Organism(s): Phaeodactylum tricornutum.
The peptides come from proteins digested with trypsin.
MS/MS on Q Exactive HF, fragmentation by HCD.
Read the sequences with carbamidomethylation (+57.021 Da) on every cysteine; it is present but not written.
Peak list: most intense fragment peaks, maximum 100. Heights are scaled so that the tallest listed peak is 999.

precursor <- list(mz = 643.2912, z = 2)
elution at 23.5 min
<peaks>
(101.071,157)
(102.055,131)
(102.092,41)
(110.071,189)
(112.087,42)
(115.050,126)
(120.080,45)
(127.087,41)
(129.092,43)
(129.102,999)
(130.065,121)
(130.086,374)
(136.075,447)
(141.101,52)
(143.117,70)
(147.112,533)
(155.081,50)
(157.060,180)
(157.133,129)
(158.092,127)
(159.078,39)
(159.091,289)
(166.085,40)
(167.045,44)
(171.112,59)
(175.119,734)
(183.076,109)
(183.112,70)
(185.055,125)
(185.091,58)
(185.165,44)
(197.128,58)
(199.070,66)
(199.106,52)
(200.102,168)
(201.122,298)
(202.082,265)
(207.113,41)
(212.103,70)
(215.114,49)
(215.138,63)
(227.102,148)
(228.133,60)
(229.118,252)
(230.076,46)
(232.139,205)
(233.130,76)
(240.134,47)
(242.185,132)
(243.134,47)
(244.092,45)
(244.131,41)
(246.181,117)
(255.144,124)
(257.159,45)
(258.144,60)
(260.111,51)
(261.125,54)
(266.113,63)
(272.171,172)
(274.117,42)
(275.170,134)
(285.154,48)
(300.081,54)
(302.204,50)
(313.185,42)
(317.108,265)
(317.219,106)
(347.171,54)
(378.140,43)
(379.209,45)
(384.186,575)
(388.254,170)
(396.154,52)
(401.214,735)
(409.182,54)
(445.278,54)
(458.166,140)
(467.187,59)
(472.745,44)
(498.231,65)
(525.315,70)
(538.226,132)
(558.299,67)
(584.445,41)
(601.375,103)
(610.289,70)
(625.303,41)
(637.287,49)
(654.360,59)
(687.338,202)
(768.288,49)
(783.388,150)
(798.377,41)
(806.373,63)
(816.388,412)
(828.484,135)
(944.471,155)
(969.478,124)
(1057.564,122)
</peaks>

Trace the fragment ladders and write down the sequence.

In neutral form, the 2+ precursor at m/z 643.2912 has a mass of 1284.568 Da.

y ions, from the C-terminus, starting at water plus a proton (19.018):
y1 147.112: +128.094 = K
y2 246.181: +99.069 = V
y3 317.219: +71.038 = A
y4 388.254: +71.035 = A
y5 525.315: +137.061 = H
y6 654.360: +129.045 = E
y7 783.388: +129.028 = E
y8 969.478: +186.090 = W
Beyond the last y ion, up to the whole peptide (MH+): 316.10 = an unread stretch

b ions: N-terminus first, starting mass one proton (1.007):
b2 202.082: +201.075 = a gap (could be N + S, in either order)
b3 317.108: +115.026 = D

That gives <gap 201.075>DWEEHAAVK; these steps do not settle the rest.

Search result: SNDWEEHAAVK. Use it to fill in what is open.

- SN: calculated 201.075, observed 201.075
Calculated mass 1284.573 Da; observed 1284.568 Da.

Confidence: confident, 99%
Peak identities:
Imm-E	102.055
Imm-H	110.071
y1-18	129.102
y1-17	130.086
y1	147.112
Imm-W	159.091
b2-17	185.055
b2	202.082
y2	246.181
b3-17	300.081
b3	317.108
y3	317.219
int(EEH-18)	378.140
int(HAAV)	379.209
y4	388.254
int(EEH)	396.154
int(EHAA)	409.182
int(EEHA)	467.187
y5	525.315
y6	654.360
y7	783.388
y8	969.478